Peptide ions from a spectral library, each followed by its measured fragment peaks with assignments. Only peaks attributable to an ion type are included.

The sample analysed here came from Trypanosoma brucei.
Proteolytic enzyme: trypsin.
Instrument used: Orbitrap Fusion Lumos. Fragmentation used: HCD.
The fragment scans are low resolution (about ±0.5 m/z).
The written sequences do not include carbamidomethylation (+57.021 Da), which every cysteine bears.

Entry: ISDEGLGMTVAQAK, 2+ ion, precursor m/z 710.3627
(129.18,40%) y1-H2O+; (173.15,43%) a2+; (183.15,24%) b2-H2O+; (200.17,51%) y2-H2O+; (298.23,30%) b3-H2O+; (316.21,25%) b3+; (329.24,28%) y3-NH3+; (417.24,65%) y4+; (516.27,34%) y5+; (617.45,34%) y6+;
(805.54,100%) y8+; (806.49,32%) y8+ iso1; (975.60,38%) y10+
P(correct): 0.99

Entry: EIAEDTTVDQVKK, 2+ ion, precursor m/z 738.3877
(129.11,35%) y1-H2O+; (147.13,16%) y1+; (215.17,100%) a2+; (225.14,14%) b2-H2O+; (243.16,30%) b2+; (275.20,19%) y2+; (296.20,19%) b3-H2O+; (374.29,12%) y3+; (502.36,16%) y4+; (617.50,31%) y5+ or y11++;
(716.52,15%) y6+; (729.59,15%) precursor-H2O++; (817.58,16%) y7+; (918.65,27%) y8+; (919.61,12%) y8+ iso1; (1033.67,41%) y9+; (1034.67,16%) y9+ iso1; (1162.64,21%) y10+; (1163.74,12%) y10+ iso1; (1233.72,39%) y11+;
(1234.70,25%) y11+ iso1
P(correct): 0.99

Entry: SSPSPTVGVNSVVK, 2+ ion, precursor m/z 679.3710
(129.19,11%) y1-H2O+; (147.11,23%) a2+ or y1+; (157.11,39%) b2-H2O+; (175.13,15%) b2+; (246.23,12%) y2+; (254.19,13%) b3-H2O+; (491.55,7%) y10-H2O++; (500.52,100%) y10++; (544.13,10%) y11++; (546.37,15%) y5+;
(592.37,8%) y12++; (645.51,9%) y6+; (670.73,34%) precursor-H2O++; (702.49,70%) y7+; (703.50,20%) y7+ iso1; (801.60,49%) y8+; (802.58,18%) y8+ iso1; (902.66,31%) y9+; (903.60,14%) y9+ iso1; (981.67,8%) y10-H2O+;
(999.68,84%) y10+; (1000.67,44%) y10+ iso1; (1086.73,25%) y11+; (1087.70,12%) y11+ iso1; (1183.76,11%) y12+; (1184.76,8%) y12+ iso1
P(correct): 0.99

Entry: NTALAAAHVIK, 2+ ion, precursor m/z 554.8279
(110.18,18%) immonium H; (129.19,46%) y1-H2O+; (147.14,34%) y1+; (188.14,40%) a2+; (198.20,17%) b2-H2O+; (216.17,100%) b2+; (269.16,23%) b3-H2O+; (287.17,29%) b3+; (496.41,17%) y4+; (545.69,17%) precursor-H2O++;
(567.43,18%) y5+; (638.45,32%) y6+; (709.51,73%) y7+; (710.44,26%) y7+ iso1; (822.60,54%) y8+; (823.58,27%) y8+ iso1; (893.64,47%) y9+; (894.64,23%) y9+ iso1
P(correct): 0.99

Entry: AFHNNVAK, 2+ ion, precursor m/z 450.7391
(110.09,100%) immonium H; (120.09,93%) immonium F; (129.12,81%) y1-H2O+; (147.09,60%) y1+; (191.12,55%) a2+; (218.12,40%) y2+; (328.28,69%) a3+; (338.17,25%) b3-H2O+; (341.79,90%) y6++; (356.19,32%) b3+;
(415.35,28%) y7++; (545.26,43%) y5+; (584.34,39%) b5+; (585.32,16%) b5+ iso1; (682.42,39%) y6+
P(correct): 0.99

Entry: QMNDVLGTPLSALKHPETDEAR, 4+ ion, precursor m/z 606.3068
(175.32,19%) y1+; (246.30,27%) y2+; (375.29,25%) y3+; (409.39,29%) y7++; (471.25,32%) b4-H2O+; (472.27,33%) b4-NH3+ or y4-H2O+; (477.75,21%) y8++; (489.36,26%) b4+; (588.37,32%) b5+; (591.44,19%) y5+;
(677.45,37%) y12++; (782.79,58%) y14++; (817.49,100%) y7+; (818.49,40%) y7+ iso1; (954.53,51%) y8+; (955.49,24%) y8+ iso1; (1082.59,21%) y9+
P(correct): 0.99